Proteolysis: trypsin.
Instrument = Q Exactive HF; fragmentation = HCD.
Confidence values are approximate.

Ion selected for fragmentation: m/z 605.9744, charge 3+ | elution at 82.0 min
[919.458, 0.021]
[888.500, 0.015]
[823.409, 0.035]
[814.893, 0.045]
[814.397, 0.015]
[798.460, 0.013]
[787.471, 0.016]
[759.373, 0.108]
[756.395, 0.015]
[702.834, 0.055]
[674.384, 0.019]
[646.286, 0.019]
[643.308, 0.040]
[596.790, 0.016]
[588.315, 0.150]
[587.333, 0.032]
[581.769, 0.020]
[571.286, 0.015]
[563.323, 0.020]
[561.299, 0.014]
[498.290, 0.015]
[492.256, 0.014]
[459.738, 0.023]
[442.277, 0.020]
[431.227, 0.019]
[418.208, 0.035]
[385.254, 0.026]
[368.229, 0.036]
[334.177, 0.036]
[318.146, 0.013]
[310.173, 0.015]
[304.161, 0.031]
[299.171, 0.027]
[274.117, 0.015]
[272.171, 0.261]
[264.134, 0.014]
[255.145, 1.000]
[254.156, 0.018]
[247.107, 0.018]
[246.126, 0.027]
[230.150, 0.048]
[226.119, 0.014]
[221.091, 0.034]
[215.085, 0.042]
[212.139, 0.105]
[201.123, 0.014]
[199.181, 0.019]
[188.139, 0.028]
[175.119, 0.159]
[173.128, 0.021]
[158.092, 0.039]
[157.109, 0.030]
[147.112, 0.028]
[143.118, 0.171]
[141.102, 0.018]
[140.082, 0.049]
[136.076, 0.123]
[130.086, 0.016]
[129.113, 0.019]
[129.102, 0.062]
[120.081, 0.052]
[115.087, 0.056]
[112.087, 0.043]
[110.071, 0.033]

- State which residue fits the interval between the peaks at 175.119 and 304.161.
  Gap 129.042: glutamate (E), residue mass 129.043.

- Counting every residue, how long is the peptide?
  Its length is 14 residues.

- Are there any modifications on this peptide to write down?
  The answer is yes: carbamidomethylation on the N-terminus.

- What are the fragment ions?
  112.09 is immonium R-NH3 | 129.11 is immonium R | 143.12 is a_1 | 157.11 is y_1-H2O | 158.09 is y_1-NH3 | 175.12 is y_1 | 299.17 is b_2 | 304.16 is y_2 | 459.74 is y_7(2+) | 581.77 is y_9(2+) | 646.29 is y_10(2+) | 702.83 is y_11(2+) | 759.37 is y_12(2+) | 814.40 is y_13-H2O(2+) | 814.89 is y_13-NH3(2+) | 823.41 is y_13(2+)

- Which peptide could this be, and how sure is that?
  [Carbamidomethyl]-IQLLEEDLERSEER [high]

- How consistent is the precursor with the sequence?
  By calculation the m/z is 605.9743, which means an error of +0.2 ppm.

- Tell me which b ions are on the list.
  b2.